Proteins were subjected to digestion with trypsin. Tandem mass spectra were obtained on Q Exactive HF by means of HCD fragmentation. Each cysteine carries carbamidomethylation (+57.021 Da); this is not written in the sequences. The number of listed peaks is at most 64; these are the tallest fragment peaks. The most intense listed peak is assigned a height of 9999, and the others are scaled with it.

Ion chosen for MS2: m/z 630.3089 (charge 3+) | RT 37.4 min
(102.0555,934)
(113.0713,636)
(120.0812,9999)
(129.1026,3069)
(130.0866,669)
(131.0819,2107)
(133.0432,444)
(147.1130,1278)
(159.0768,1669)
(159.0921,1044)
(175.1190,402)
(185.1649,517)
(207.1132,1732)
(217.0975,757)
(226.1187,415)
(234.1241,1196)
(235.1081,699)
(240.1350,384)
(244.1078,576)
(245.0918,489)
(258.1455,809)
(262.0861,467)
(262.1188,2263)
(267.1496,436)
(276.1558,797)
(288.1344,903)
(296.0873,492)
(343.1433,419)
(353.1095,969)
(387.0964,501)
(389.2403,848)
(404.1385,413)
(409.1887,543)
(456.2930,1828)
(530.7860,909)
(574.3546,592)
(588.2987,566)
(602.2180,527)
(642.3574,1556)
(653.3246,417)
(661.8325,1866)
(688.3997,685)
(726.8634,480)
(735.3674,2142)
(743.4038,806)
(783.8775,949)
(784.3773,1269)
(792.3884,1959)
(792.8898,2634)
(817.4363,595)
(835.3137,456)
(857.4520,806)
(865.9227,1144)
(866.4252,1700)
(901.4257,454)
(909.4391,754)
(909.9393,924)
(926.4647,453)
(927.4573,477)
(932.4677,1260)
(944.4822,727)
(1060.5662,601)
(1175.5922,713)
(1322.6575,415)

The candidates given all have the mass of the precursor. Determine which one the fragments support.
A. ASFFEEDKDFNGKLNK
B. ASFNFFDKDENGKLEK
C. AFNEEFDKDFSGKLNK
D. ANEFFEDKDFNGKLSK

(B)
Matching b and y ions: 6 for A, 18 for B, 3 for C and 2 for D.

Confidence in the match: very strong
Annotated peaks:
m/z 147.11: y1+
m/z 276.16: y2+
m/z 389.24: y3+
m/z 574.35: y5+
m/z 688.40: y6+
m/z 817.44: y7+
m/z 932.47: y8+
m/z 1060.57: y9+
m/z 530.79: y9++
m/z 1175.59: y10+
m/z 588.30: y10++
m/z 1322.66: y11+
m/z 661.83: y11++
m/z 735.37: y12++
m/z 792.39: y13++
m/z 865.92: y14++
m/z 909.44: y15++
m/z 159.08: b2+
m/z 129.10: y1-H2O+
m/z 130.09: y1-NH3+
m/z 258.15: y2-H2O+
m/z 653.32: y11-NH3++
m/z 783.88: y13-NH3++
m/z 288.13: b3-H2O+
m/z 131.08: a2+
m/z 207.11: internal-SF-CO
m/z 217.10: internal-SF-H2O
m/z 234.12: internal-FN-CO
m/z 235.11: internal-SF
m/z 262.12: internal-FN
m/z 409.19: internal-FNF
m/z 102.06: imm. E
m/z 120.08: imm. F
m/z 784.38: y13-NH3++ 13C
m/z 792.89: y13++ 13C
m/z 866.43: y14++ 13C
m/z 909.94: y15++ 13C